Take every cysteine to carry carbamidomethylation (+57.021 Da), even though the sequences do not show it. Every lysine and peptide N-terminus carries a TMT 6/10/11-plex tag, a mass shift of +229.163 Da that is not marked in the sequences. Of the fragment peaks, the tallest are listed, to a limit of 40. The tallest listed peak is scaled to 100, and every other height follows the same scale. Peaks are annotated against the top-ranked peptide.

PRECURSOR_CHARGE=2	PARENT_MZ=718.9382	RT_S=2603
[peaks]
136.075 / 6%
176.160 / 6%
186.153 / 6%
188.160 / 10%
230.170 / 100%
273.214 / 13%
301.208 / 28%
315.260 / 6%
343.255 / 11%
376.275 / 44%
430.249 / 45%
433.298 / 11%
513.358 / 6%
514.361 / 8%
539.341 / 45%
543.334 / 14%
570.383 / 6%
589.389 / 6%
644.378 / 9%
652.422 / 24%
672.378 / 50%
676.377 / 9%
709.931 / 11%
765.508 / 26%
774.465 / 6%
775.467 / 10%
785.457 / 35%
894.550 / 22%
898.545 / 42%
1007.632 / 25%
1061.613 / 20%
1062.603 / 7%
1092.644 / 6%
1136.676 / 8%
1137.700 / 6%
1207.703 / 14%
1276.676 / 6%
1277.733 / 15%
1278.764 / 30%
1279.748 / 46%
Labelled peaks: 136.075 [imm. Y] | 230.170 [intact tag] | 273.214 [a1] | 301.208 [b1] | 376.275 [y1] | 430.249 [b2] | 539.341 [y2] | 543.334 [b3] | 644.378 [a4] | 652.422 [y3] | 672.378 [b4] | 709.931 [prec-H2O++] | 765.508 [y4] | 785.457 [b5] | 894.550 [y5] | 898.545 [b6] | 1007.632 [y6] | 1061.613 [b7] | 1136.676 [y7]
Candidate: AEIELLYK (high, 99%)
Modifications: only the fixed ones
Precursor mass error: -5.1 ppm
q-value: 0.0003
Precursor neutral mass: 1435.862 Da

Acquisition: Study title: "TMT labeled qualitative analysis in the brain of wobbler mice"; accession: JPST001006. Organism of origin: Mus musculus. Protease for the digest: trypsin. Instrument used: Q Exactive.